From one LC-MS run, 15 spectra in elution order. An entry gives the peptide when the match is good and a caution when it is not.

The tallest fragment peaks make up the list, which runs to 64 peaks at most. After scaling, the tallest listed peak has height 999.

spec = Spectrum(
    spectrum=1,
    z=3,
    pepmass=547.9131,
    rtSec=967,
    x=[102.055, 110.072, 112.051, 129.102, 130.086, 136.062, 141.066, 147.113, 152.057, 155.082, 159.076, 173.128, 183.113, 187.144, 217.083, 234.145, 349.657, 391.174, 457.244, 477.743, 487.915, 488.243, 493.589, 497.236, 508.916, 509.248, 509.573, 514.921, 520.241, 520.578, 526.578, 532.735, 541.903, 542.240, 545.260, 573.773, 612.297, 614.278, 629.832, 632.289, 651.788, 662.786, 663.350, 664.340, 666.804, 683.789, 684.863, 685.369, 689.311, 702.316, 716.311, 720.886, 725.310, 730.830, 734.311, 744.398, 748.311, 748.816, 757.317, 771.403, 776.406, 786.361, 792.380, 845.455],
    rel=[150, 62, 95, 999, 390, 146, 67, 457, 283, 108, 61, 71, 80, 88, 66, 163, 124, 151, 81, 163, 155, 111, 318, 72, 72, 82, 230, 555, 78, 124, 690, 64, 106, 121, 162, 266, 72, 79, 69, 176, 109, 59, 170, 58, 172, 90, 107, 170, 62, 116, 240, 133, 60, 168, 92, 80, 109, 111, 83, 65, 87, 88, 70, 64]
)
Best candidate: DTETRERM[Oxidation]EAMEK, 50%; or DTETRERMEAM[Oxidation]EK, 40%
Ion assignments (top candidate):
  147.113 y1
  509.573 y12^3+
  217.083 b2
  683.789 b11^2+
  748.311 b12^2+
  129.102 y1-H2O
  130.086 y1-NH3
  526.578 parent-CH4SO^3+
  541.903 parent-H2O^3+
  542.240 parent-NH3^3+
  102.055 E immonium
  748.816 b12^2+ M+1

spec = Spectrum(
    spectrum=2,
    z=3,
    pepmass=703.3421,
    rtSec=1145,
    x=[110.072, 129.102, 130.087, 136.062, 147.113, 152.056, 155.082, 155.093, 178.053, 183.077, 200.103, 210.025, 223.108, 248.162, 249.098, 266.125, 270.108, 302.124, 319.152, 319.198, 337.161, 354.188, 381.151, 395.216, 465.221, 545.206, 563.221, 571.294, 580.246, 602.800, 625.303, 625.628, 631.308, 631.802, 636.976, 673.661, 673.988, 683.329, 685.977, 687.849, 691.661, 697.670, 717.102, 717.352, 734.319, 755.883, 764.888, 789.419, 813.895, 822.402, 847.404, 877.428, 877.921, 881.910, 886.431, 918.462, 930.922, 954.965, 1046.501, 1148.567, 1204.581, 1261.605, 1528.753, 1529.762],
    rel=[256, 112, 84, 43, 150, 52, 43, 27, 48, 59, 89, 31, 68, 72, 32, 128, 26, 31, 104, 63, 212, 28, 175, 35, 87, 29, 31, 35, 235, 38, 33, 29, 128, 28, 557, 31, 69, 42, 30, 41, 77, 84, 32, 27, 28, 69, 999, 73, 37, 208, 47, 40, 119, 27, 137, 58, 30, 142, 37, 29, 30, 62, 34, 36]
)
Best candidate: AQHQDPGLGGTQEGARGEATK, 99%
Bond coverage: 12 of 20 | Order not fixed by the main ion series: A1-Q2, P6-G7, G10-Q12, G14-E18
Ion assignments:
  147.113 y1
  248.162 y2
  319.198 y3
  789.419 y8
  395.216 y8^2+
  918.462 y9
  1204.581 y12
  602.800 y12^2+
  1261.605 y13
  631.308 y13^2+
  687.849 y14^2+
  764.888 y16^2+
  822.402 y17^2+
  886.431 y18^2+
  954.965 y19^2+
  636.976 y19^3+
  200.103 b2
  337.161 b3
  465.221 b4
  580.246 b5
  734.319 b7
  847.404 b8
  930.922 b19^2+
  129.102 y1-H2O
  130.087 y1-NH3
  755.883 y16-H2O^2+
  813.895 y17-NH3^2+
  877.428 y18-H2O^2+
  877.921 y18-NH3^2+
  183.077 b2-NH3
  319.152 b3-H2O
  563.221 b5-NH3
  697.670 parent-NH3^3+
  155.082 int(PG)
  266.125 int(QH)
  270.108 int(DPG)
  381.151 int(HQD)
  110.072 H immonium

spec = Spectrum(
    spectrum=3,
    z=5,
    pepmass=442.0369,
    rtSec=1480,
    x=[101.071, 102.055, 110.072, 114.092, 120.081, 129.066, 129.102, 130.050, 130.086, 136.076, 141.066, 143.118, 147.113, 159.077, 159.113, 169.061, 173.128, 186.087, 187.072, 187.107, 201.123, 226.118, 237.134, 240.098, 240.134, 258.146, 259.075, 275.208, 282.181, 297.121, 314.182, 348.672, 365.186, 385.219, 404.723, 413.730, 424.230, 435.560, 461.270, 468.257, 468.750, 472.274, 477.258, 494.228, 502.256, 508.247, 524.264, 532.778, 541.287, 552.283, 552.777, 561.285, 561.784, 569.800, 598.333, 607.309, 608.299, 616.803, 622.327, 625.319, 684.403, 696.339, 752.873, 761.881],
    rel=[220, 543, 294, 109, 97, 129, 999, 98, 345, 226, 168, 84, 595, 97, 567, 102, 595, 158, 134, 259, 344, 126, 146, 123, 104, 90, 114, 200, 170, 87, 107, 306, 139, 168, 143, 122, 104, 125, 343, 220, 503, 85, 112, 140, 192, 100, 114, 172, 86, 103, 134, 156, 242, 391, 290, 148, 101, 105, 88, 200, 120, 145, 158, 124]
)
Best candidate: LSVANKAPGTEGQQQVHGEKK, 90%
Bond coverage: 9 of 20 | Order not fixed by the main ion series: L1-S2, V3-A7, P8-E11, Q14-V16, G18-E19
Ion assignments:
  147.113 y1
  275.208 y2
  461.270 y4
  598.333 y5
  477.258 y8^2+
  541.287 y9^2+
  569.800 y10^2+
  761.881 y14^2+
  201.123 b2
  684.403 b7
  129.102 y1-H2O
  130.086 y1-NH3
  404.723 y7-NH3^2+
  468.257 y8-H2O^2+
  468.750 y8-NH3^2+
  532.778 y9-NH3^2+
  561.285 y10-NH3^2+
  625.319 y11-H2O^2+
  752.873 y14-H2O^2+
  282.181 b3-H2O
  173.128 a2
  141.066 int(GT-H2O)
  159.077 int(GT)
  159.113 int(SV-CO)
  169.061 int(EG-H2O)
  186.087 int(AN)
  187.072 int(EG)
  187.107 int(SV)
  226.118 int(APG)
  237.134 int(VH)
  240.134 int(EK-H2O)
  258.146 int(EK)
  314.182 int(ANK)
  385.219 int(ANKA)
  101.071 Q immonium
  102.055 E immonium
  110.072 H immonium

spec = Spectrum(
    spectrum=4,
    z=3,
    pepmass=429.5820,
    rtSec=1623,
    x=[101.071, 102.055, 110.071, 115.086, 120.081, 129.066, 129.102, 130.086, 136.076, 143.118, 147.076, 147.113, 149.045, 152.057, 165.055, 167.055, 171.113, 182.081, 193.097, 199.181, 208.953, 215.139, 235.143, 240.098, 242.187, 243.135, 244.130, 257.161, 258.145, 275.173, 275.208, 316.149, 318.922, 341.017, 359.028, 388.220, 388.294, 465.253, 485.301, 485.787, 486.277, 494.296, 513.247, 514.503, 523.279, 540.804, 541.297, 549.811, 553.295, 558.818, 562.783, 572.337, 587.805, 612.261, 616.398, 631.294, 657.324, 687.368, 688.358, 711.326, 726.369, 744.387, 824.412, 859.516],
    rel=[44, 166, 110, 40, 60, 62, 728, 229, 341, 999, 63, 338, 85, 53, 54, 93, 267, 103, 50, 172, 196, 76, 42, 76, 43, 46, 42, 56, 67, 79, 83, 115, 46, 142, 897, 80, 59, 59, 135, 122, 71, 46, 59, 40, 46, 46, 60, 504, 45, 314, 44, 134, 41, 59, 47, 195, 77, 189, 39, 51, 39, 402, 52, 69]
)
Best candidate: GLEQDKEVLKK, 99%
Bond coverage: 6 of 10 | Order not fixed by the main ion series: G1-L2, Q4-K6, E7-V8
Ion assignments:
  147.113 y1
  275.208 y2
  388.294 y3
  616.398 y5
  494.296 y8^2+
  558.818 y9^2+
  171.113 b2
  129.102 y1-H2O
  130.086 y1-NH3
  485.787 y8-NH3^2+
  549.811 y9-H2O^2+
  143.118 a2
  101.071 Q immonium
  102.055 E immonium

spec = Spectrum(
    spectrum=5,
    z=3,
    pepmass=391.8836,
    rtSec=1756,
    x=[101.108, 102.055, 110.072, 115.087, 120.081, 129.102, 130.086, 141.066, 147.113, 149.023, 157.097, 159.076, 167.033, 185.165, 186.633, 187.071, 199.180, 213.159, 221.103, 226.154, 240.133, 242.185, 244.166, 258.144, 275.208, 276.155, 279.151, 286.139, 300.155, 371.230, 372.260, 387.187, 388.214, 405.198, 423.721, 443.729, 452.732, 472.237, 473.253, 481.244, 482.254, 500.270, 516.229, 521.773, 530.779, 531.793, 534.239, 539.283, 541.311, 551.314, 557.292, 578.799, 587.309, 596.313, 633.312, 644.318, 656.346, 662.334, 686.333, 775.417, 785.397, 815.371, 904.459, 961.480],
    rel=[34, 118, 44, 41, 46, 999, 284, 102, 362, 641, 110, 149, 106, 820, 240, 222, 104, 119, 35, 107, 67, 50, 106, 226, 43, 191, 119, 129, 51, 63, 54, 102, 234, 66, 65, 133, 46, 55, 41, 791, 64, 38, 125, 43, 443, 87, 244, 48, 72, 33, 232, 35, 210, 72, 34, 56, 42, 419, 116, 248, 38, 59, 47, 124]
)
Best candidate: LVGEIKEEEK, 99%
Bond coverage: 9 of 9 | Order not fixed by the main ion series: none
Ion assignments:
  147.113 y1
  276.155 y2
  405.198 y3
  534.239 y4
  662.334 y5
  775.417 y6
  388.214 y6^2+
  904.459 y7
  452.732 y7^2+
  961.480 y8
  481.244 y8^2+
  530.779 y9^2+
  213.159 b2
  129.102 y1-H2O
  130.086 y1-NH3
  258.144 y2-H2O
  387.187 y3-H2O
  516.229 y4-H2O
  644.318 y5-H2O
  443.729 y7-H2O^2+
  472.237 y8-H2O^2+
  521.773 y9-H2O^2+
  185.165 a2
  242.185 a3
  157.097 int(VG)
  159.076 int(GE-CO)
  187.071 int(GE)
  286.139 int(VGE)
  300.155 int(GEI)
  371.230 int(EIK)
  500.270 int(EIKE)
  101.108 K immonium
  102.055 E immonium

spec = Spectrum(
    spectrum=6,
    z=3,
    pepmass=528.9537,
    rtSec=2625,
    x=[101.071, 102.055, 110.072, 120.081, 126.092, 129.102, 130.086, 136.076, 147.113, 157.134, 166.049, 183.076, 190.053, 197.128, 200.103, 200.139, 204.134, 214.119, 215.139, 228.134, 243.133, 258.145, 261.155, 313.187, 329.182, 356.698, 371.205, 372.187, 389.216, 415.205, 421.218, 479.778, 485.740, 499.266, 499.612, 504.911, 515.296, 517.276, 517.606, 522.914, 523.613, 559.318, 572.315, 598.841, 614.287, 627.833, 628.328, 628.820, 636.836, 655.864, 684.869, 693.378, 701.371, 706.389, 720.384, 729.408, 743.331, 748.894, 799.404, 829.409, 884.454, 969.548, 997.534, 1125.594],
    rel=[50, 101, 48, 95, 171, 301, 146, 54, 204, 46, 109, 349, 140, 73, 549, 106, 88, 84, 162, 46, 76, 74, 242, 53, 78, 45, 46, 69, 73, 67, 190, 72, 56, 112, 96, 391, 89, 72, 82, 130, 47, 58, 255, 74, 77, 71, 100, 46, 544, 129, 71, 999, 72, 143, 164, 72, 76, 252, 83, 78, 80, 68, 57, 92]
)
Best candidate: AQLENASRVNIQGGK, 99%
Bond coverage: 9 of 14 | Order not fixed by the main ion series: A1-Q2, S7-I11
Ion assignments:
  147.113 y1
  204.134 y2
  261.155 y3
  389.216 y4
  479.778 y9^2+
  515.296 y10^2+
  572.315 y11^2+
  636.836 y12^2+
  693.378 y13^2+
  200.103 b2
  313.187 b3
  129.102 y1-H2O
  130.086 y1-NH3
  371.205 y4-H2O
  372.187 y4-NH3
  627.833 y12-H2O^2+
  628.328 y12-NH3^2+
  684.869 y13-NH3^2+
  748.894 y14-NH3^2+
  183.076 b2-NH3
  200.139 int(NI-CO)
  214.119 int(VN)
  215.139 int(LE-CO)
  228.134 int(NI)
  243.133 int(LE)
  101.071 Q immonium
  102.055 E immonium

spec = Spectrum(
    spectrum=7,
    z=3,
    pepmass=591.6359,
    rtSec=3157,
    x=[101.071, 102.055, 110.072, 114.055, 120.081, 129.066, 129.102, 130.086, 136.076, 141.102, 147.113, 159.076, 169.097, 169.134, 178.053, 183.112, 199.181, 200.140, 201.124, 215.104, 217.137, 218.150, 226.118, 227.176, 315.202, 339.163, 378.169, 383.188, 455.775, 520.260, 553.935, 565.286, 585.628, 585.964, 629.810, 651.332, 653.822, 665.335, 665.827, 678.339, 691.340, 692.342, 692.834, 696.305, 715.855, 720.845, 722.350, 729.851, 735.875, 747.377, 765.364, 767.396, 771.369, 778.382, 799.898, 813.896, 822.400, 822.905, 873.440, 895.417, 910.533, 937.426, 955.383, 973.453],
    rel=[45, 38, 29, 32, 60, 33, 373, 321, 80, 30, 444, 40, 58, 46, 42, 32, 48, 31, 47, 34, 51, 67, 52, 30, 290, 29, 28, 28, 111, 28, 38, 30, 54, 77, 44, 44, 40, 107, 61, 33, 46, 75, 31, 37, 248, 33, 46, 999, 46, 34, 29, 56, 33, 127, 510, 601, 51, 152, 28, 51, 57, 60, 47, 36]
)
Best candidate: [Acetyl]-ATARTFGPEREAEPAK, 99%
Bond coverage: 9 of 15 | Order not fixed by the main ion series: A3-G7, P8-R10
Ion assignments:
  147.113 y1
  218.150 y2
  315.202 y3
  114.055 b1
  215.104 b2
  747.377 b7
  565.286 b10^2+
  629.810 b11^2+
  665.335 b12^2+
  729.851 b13^2+
  778.382 b14^2+
  813.896 b15^2+
  129.102 y1-H2O
  130.086 y1-NH3
  200.140 y2-H2O
  201.124 y2-NH3
  735.875 y13-NH3^2+
  720.845 b13-H2O^2+
  585.628 parent-H2O^3+
  585.964 parent-NH3^3+
  141.102 int(PA-CO)
  169.097 int(PA)
  102.055 E immonium
  120.081 F immonium

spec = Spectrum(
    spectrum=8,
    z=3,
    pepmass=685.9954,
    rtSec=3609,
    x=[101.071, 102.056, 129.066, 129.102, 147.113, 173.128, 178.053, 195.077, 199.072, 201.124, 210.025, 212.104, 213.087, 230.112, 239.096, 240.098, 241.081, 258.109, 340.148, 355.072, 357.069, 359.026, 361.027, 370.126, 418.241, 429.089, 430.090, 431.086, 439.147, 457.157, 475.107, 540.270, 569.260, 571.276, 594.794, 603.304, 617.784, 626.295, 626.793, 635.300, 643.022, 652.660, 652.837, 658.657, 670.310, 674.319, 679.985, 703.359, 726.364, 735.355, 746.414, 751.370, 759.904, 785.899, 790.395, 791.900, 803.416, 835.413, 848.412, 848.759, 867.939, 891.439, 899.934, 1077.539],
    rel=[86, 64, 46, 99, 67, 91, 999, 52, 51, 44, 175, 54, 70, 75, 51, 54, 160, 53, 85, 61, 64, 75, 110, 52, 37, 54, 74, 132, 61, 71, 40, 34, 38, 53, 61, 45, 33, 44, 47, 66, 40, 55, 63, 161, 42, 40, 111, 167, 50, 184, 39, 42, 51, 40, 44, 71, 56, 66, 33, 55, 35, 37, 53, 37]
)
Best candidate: QEESITVQTM[Oxidation]M[Oxidation]NTLRDK, 99%
Bond coverage: 9 of 16 | Order not fixed by the main ion series: Q1-E2, T6-V7, T9-M11, N12-L14, R15-D16
Ion assignments:
  147.113 y1
  418.241 y3
  746.414 y6
  571.276 y9^2+
  635.300 y10^2+
  735.355 y12^2+
  791.900 y13^2+
  835.413 y14^2+
  899.934 y15^2+
  258.109 b2
  129.102 y1-H2O
  1077.539 y9-CH4SO
  603.304 y10-CH4SO^2+
  626.295 y10-H2O^2+
  626.793 y10-NH3^2+
  703.359 y12-CH4SO^2+
  726.364 y12-H2O^2+
  759.904 y13-CH4SO^2+
  803.416 y14-CH4SO^2+
  867.939 y15-CH4SO^2+
  891.439 y15-NH3^2+
  240.098 b2-H2O
  241.081 b2-NH3
  370.126 b3-NH3
  457.157 b4-NH3
  569.260 b5-H2O
  670.310 b6-H2O
  101.071 a1
  230.112 a2
  679.985 parent-H2O^3+
  102.056 E immonium

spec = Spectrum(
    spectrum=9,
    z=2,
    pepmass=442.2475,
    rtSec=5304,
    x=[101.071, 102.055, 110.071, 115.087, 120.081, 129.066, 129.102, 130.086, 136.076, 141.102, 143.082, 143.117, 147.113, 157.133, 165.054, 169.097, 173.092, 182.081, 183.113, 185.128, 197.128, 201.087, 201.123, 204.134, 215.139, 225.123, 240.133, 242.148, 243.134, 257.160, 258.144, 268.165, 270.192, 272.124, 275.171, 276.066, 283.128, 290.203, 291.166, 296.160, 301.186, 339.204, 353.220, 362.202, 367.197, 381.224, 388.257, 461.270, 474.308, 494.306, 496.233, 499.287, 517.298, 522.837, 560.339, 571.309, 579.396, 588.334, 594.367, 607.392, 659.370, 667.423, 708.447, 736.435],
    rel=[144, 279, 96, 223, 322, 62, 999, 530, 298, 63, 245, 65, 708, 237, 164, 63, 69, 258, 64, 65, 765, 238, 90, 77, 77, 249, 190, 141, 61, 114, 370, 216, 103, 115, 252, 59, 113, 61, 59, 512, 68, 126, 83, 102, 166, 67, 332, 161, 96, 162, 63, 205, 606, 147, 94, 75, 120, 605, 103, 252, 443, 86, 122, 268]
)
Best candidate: [Gln->pyro-Glu]-QLAAELQK, 99%
Bond coverage: 6 of 7 | Order not fixed by the main ion series: Q1-L2
Ion assignments:
  147.113 y1
  275.171 y2
  388.257 y3
  517.298 y4
  588.334 y5
  659.370 y6
  225.123 b2
  296.160 b3
  367.197 b4
  129.102 y1-H2O
  130.086 y1-NH3
  257.160 y2-H2O
  258.144 y2-NH3
  499.287 y4-H2O
  571.309 y5-NH3
  197.128 a2
  268.165 a3
  339.204 a4
  115.087 int(AA-CO)
  143.082 int(AA)
  157.133 int(LA-CO)
  173.092 int(AE-CO)
  185.128 int(LA)
  201.087 int(AE)
  215.139 int(EL-CO)
  242.148 int(LQ)
  243.134 int(EL)
  272.124 int(AAE)
  101.071 Q immonium
  102.055 E immonium

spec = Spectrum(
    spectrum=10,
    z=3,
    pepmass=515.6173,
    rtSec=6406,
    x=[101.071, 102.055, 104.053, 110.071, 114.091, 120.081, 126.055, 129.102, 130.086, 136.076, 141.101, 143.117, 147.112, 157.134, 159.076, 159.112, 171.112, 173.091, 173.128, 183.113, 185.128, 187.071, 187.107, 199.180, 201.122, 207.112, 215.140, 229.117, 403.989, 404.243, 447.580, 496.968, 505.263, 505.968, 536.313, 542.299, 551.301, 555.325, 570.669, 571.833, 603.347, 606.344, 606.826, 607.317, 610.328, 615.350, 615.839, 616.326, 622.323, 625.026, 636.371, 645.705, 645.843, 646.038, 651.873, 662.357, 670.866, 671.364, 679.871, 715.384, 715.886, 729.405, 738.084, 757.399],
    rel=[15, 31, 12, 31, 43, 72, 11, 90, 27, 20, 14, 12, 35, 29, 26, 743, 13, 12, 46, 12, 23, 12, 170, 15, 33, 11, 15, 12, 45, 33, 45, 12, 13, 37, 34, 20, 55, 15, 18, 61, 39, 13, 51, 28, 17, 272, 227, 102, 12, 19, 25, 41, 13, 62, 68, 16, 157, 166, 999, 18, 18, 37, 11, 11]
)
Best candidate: SVESALRQLEREK, 99%
Bond coverage: 6 of 12 | Order not fixed by the main ion series: L6-E12
Ion assignments:
  147.112 y1
  536.313 y8^2+
  571.833 y9^2+
  615.350 y10^2+
  679.871 y11^2+
  729.405 y12^2+
  187.107 b2
  129.102 y1-H2O
  130.086 y1-NH3
  606.344 y10-H2O^2+
  670.866 y11-H2O^2+
  671.364 y11-NH3^2+
  159.112 a2
  157.134 int(AL-CO)
  159.076 int(SA)
  185.128 int(AL)
  201.122 int(VE-CO)
  229.117 int(VE)
  101.071 Q immonium
  102.055 E immonium

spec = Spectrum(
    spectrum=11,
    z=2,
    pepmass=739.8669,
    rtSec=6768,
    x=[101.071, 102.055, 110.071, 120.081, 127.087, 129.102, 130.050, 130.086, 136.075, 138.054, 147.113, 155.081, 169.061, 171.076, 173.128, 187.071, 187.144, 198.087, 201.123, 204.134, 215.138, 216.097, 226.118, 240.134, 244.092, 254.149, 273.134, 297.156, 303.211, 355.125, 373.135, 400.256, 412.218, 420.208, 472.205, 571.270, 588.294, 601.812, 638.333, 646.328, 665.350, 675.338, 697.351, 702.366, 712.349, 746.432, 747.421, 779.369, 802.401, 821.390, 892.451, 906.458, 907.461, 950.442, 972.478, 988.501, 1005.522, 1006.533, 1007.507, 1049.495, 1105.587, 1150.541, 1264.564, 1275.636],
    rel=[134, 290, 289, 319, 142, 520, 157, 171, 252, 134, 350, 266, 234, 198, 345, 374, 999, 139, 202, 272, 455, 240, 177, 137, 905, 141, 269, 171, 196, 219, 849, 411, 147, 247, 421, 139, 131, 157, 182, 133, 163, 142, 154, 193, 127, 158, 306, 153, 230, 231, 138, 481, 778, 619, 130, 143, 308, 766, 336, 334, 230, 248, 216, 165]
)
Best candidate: TLNTVEC[Carbamidomethyl]FNPVGK, 99%
Bond coverage: 8 of 12 | Order not fixed by the main ion series: T1-L2, C7-N9, P10-V11
Ion assignments:
  147.113 y1
  204.134 y2
  400.256 y4
  821.390 y7
  950.442 y8
  1049.495 y9
  1150.541 y10
  215.138 b2
  129.102 y1-H2O
  130.086 y1-NH3
  412.218 b4-H2O
  187.144 a2
  254.149 int(PVG)
  102.055 E immonium
  120.081 F immonium

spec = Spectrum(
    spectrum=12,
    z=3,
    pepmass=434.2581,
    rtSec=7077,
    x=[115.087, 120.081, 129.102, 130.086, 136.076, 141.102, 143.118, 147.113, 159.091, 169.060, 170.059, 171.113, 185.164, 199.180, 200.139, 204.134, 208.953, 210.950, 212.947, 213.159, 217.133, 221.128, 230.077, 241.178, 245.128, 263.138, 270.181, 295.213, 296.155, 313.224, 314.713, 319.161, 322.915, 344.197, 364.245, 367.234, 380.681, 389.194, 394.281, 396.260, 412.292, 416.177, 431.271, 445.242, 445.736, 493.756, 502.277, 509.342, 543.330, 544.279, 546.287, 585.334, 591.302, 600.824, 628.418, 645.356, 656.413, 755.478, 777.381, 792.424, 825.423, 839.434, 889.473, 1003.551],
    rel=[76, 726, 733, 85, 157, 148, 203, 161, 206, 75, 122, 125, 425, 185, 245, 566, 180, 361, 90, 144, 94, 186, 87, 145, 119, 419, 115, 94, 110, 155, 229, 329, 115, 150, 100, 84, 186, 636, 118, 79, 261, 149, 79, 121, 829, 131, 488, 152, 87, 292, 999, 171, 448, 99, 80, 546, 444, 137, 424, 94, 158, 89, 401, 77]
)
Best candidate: VAKLPFVINDGK, 99%
Bond coverage: 8 of 11 | Order not fixed by the main ion series: V1-A2, K3-L4, I8-N9
Ion assignments:
  147.113 y1
  204.134 y2
  319.161 y3
  546.287 y5
  645.356 y6
  792.424 y7
  889.473 y8
  445.242 y8^2+
  171.113 b2
  412.292 b4
  509.342 b5
  656.413 b6
  755.478 b7
  129.102 y1-H2O
  130.086 y1-NH3
  416.177 y4-NH3
  141.102 b3-H2O^2+
  394.281 b4-H2O
  143.118 a2
  628.418 a6
  313.224 int(AKL)
  344.197 int(PFV)
  120.081 F immonium

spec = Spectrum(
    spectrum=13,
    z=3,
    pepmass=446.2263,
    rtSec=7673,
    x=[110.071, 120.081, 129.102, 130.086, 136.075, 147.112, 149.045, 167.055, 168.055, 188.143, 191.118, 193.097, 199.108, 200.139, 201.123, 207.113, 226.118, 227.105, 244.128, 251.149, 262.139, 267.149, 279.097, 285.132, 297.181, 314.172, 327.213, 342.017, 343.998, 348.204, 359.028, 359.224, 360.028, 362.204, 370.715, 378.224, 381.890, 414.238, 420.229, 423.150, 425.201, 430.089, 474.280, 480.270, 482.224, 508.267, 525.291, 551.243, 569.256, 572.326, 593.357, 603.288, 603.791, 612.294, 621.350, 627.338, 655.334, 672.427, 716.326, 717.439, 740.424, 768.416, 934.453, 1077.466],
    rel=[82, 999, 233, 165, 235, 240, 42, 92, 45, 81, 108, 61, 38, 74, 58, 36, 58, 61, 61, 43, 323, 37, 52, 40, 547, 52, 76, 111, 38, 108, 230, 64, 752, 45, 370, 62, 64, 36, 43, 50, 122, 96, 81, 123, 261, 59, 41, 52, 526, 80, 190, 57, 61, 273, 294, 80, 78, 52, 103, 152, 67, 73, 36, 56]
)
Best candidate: LGRFFFSGYDK, 99%
Bond coverage: 9 of 10 | Order not fixed by the main ion series: G2-R3
Ion assignments:
  147.112 y1
  262.139 y2
  425.201 y3
  482.224 y4
  569.256 y5
  285.132 y5^2+
  716.326 y6
  612.294 y10^2+
  327.213 b3
  474.280 b4
  621.350 b5
  768.416 b6
  129.102 y1-H2O
  130.086 y1-NH3
  244.128 y2-H2O
  551.243 y5-H2O
  603.288 y10-H2O^2+
  593.357 a5
  740.424 a6
  279.097 int(YD)
  423.150 int(SGYD)
  508.267 int(GRFF)
  120.081 F immonium
  136.075 Y immonium
  603.791 y10-H2O^2+ M+1

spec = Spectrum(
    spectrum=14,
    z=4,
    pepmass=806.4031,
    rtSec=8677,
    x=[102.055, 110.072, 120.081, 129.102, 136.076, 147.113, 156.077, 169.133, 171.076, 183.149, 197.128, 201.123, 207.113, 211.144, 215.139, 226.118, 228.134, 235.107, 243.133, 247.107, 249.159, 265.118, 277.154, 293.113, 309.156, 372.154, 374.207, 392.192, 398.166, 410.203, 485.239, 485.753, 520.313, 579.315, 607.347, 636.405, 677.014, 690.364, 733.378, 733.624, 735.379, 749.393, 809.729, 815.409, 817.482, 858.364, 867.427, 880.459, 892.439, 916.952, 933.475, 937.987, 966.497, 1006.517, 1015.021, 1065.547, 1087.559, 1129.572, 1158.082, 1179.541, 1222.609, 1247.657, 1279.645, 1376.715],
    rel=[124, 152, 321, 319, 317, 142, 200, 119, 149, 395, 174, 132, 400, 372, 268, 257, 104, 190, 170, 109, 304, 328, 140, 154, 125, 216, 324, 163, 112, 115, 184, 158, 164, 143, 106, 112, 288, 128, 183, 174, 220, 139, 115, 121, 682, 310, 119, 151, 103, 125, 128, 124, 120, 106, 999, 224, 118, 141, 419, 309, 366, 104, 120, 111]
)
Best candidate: EYPLYIEGGATPVVVRSLESDQEGHYSVK, 90%
Bond coverage: 12 of 28 | Order not fixed by the main ion series: E1-Y2, P3-I6, G9-A10, V15-Q22, G24-V28
Ion assignments:
  147.113 y1
  690.364 y6
  410.203 y7^2+
  867.427 y15^2+
  916.952 y16^2+
  966.497 y17^2+
  1015.021 y18^2+
  677.014 y18^3+
  1065.547 y19^2+
  1129.572 y21^2+
  1158.082 y22^2+
  1222.609 y23^2+
  815.409 y23^3+
  733.378 y27^4+
  293.113 b2
  129.102 y1-H2O
  1006.517 y18-NH3^2+
  372.154 b3-H2O
  485.239 b4-H2O
  102.055 a1
  265.118 a2
  374.207 int(YPL)
  110.072 H immonium
  136.076 Y immonium
  733.624 y27^4+ M+1

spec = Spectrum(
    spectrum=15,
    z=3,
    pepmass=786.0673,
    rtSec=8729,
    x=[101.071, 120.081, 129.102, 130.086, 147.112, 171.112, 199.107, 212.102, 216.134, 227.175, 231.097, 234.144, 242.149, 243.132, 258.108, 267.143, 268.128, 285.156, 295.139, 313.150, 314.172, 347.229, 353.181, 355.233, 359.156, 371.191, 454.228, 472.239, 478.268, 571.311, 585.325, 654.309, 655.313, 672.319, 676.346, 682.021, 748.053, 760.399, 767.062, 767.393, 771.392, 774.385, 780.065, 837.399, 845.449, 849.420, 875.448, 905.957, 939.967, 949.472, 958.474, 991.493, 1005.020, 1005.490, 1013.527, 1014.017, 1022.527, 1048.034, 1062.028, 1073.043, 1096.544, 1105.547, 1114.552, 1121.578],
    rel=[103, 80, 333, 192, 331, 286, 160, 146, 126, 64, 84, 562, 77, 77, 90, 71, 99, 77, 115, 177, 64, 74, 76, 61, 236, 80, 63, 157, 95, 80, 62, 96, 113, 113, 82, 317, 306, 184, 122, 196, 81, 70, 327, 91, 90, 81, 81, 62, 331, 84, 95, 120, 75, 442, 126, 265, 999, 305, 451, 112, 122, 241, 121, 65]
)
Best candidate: GGPTPQEAIQRLRDTEEMLSK, 99%
Bond coverage: 11 of 20 | Order not fixed by the main ion series: P5-E7, A8-D14, T15-E16
Ion assignments:
  147.112 y1
  234.144 y2
  347.229 y3
  478.268 y4
  837.399 y7
  845.449 y14^2+
  1022.527 y17^2+
  1073.043 y18^2+
  1121.578 y19^2+
  748.053 y19^3+
  767.062 y20^3+
  212.102 b3
  313.150 b4
  760.399 b14^2+
  875.448 b16^2+
  939.967 b17^2+
  1005.490 b18^2+
  1062.028 b19^2+
  1105.547 b20^2+
  129.102 y1-H2O
  130.086 y1-NH3
  216.134 y2-H2O
  1013.527 y17-H2O^2+
  1014.017 y17-NH3^2+
  295.139 b4-H2O
  1096.544 b20-H2O^2+
  285.156 a4
  780.065 parent-H2O^3+
  171.112 int(PT-CO)
  199.107 int(PT)
  231.097 int(TE)
  242.149 int(IQ)
  258.108 int(QE)
  314.172 int(EAI)
  353.181 int(GPTP)
  101.071 Q immonium
  767.393 y20^3+ M+1

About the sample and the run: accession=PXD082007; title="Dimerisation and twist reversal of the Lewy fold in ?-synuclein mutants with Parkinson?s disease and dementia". The sample was sourced from Homo sapiens. The digestion used trypsin. Acquired with HCD fragmentation.